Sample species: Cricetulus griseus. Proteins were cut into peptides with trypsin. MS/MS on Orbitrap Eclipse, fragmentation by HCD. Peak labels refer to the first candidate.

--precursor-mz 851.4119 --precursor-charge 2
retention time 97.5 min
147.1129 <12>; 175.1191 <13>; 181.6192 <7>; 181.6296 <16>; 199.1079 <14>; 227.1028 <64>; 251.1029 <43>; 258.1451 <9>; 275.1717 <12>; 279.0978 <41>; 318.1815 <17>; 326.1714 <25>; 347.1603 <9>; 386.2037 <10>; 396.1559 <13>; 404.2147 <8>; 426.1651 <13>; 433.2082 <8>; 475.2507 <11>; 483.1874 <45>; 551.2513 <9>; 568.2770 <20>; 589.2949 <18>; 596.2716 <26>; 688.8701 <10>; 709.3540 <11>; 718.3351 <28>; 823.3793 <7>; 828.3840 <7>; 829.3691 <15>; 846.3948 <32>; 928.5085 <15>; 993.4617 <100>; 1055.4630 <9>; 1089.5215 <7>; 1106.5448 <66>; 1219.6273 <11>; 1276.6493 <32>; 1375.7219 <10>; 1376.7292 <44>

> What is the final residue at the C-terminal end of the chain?
Residue: lysine (K).

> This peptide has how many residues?
The peptide has 14 residues.

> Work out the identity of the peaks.
y1 +K: 147.11
y2 +Q: 275.17
y3 +E: 404.21
y4 +A: 475.25
y5 +N: 589.29
y6 +E: 718.34
y7 +Q: 846.39
y8 +F: 993.46
y9 +L: 1106.54
y10 +L: 1219.63
y11 +G: 1276.65
b2 +DY: 279.10
b3 +F: 426.17
b4 +G: 483.19
b5 +L: 596.27
b6 +L: 709.35
y2-NH3: 258.15
y3-H2O: 386.20
y7-H2O: 828.38
y7-NH3: 829.37
y9-NH3: 1089.52
a2: 251.10
a5: 568.28
FGL internal: 318.18

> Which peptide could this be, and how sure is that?
DYFGLLFQENAEQK
Probability correct: 99%

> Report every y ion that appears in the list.
y1, y2, y3, y4, y5, y6, y7, y8, y9, y10 and y11.